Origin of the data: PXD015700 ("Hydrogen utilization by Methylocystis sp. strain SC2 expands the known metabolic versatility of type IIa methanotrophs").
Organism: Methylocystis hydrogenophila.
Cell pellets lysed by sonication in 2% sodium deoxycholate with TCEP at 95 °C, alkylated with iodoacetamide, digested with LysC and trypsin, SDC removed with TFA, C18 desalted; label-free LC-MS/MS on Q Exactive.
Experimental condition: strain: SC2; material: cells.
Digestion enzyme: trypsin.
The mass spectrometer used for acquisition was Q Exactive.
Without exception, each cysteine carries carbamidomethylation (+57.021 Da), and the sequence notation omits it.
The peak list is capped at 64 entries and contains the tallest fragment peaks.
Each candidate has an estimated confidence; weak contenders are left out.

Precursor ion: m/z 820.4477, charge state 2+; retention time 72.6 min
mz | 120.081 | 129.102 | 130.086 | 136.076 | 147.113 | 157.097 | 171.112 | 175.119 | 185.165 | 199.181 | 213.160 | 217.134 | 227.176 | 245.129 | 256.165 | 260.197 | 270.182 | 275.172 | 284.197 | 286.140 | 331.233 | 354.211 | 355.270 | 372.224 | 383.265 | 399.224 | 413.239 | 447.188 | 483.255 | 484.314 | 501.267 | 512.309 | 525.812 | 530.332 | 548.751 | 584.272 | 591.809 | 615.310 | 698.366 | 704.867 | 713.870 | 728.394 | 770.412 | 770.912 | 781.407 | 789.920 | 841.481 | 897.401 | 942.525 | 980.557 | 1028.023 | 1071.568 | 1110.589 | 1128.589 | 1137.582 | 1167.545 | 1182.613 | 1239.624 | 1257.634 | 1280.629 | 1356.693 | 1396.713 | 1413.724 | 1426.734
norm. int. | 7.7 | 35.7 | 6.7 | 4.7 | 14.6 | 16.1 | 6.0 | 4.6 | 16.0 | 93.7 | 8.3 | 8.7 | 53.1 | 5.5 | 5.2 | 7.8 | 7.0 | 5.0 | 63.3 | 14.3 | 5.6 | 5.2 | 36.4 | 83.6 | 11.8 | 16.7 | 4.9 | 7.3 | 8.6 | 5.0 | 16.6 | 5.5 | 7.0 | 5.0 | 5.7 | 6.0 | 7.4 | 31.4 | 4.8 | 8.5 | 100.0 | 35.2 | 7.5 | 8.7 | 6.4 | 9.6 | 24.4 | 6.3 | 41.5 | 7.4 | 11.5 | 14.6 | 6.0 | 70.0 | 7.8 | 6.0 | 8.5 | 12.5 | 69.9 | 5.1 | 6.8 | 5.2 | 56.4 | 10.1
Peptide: LIGVEGETLLNEPGAK (confidence 99%)
Modified residues: none | Precursor mass error: -1.2 ppm | Intensity explained: 73% | Cleavages seen: 13 of 15 | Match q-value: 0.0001 | Stretches of unproven order: G14-A15
Assigned peaks: 129.10 y1-18, 130.09 y1-17, 147.11 y1, 157.10 internal-GV, 171.11 internal-IG, 199.18 a2, 227.18 b2, 270.18 internal-IGV, 275.17 y3, 284.20 b3, 286.14 internal-GVE, 354.21 y4-18, 355.27 a4, 372.22 y4, 383.27 b4, 399.22 internal-IGVE, 483.26 y5-18, 484.31 a5, 501.27 y5, 512.31 b5, 615.31 y6, 698.37 b7, 728.39 y7, 781.41 b8-18, 841.48 y8, 942.53 y9, 1071.57 y10, 1110.59 y11-18, 1128.59 y11, 1239.62 y12-18, 1257.63 y12, 1356.69 y13, 1413.72 y14